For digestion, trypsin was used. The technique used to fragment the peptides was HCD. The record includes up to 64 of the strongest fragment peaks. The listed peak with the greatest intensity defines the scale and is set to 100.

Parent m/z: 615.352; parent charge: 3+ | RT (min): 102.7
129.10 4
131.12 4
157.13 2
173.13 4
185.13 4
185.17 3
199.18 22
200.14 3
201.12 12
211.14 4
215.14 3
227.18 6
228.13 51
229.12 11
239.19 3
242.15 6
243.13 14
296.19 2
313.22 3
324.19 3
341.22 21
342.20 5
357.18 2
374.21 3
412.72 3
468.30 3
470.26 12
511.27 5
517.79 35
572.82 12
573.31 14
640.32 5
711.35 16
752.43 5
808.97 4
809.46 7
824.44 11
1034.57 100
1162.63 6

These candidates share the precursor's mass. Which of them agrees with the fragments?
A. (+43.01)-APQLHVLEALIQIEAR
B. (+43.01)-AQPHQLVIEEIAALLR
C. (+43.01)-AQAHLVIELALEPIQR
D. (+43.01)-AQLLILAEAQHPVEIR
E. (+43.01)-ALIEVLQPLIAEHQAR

E. How many b and y ions does each candidate match? 0 for A, 0 for B, 0 for C, 0 for D and 14 for E.

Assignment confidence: 0.99
Peak annotations: y9 at 1034.57; b2 at 228.13; y9++ at 517.79; internal LI-CO at 199.18; b3 at 341.22; y6 at 711.35; internal IE at 243.13; y10-NH3++ at 573.31; y10-H2O++ at 572.82; internal EV-CO at 201.12; b4 at 470.26; internal EV at 229.12; y7 at 824.44; internal LI at 227.18; internal LQ at 242.15; y10 at 1162.63; y5 at 640.32; y13++ at 752.43; y4 at 511.27; internal IEV at 342.20; y14++ at 808.97; internal IA at 185.13; internal PL at 211.14; internal IEV-H2O at 324.19; a2 at 200.14; internal IE-CO at 215.14; a3 at 313.22; y7++ at 412.72; y3 at 374.21; internal IA-CO at 157.13